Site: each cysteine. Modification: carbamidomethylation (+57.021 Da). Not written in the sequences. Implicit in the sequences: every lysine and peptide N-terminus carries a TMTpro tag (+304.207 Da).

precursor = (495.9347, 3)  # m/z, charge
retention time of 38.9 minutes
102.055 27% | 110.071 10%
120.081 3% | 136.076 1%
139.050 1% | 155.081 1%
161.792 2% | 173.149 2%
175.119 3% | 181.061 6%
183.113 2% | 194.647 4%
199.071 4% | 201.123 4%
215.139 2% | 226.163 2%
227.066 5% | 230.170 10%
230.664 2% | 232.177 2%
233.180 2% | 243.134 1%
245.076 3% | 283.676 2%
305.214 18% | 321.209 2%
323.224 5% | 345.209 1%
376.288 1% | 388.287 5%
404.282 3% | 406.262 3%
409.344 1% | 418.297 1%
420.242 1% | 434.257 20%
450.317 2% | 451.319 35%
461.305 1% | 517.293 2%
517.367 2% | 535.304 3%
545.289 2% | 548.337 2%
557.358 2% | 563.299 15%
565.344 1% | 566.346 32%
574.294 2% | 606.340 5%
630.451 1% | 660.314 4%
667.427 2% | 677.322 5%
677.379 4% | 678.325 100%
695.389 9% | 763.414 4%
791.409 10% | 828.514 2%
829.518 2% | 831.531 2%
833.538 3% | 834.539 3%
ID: EEDLEDK, 99%
Modified residues: only the fixed ones
Matched intensity: 73%
Cleavages seen: 6 of 6
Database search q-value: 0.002
Protein: Heat shock protein 105 kDa (HSPH1, Q92598)
Location: 825-831
Neutral mass: 1484.782 Da
Residues the ladder does not order: none
Assigned peaks:
102.055,imm(E)
215.139,internal-LE-CO
226.163,y1^2
227.066,internal-ED-H2O
243.134,internal-LE
245.076,internal-ED
283.676,y2^2
305.214,cleaved tag
406.262,a1
434.257,b1
451.319,y1
535.304,a2
545.289,b2-H2O
548.337,y2-H2O
563.299,b2
566.346,y2
660.314,b3-H2O
677.379,y3-H2O
678.325,b3
695.389,y3
763.414,a4
791.409,b4

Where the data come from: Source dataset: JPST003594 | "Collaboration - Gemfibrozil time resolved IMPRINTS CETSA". The sample was sourced from Homo sapiens. Sample conditions: strain: PC3; fraction: 18. Cleavage enzyme: trypsin. MS2 spectra: HCD, acquired on Q Exactive.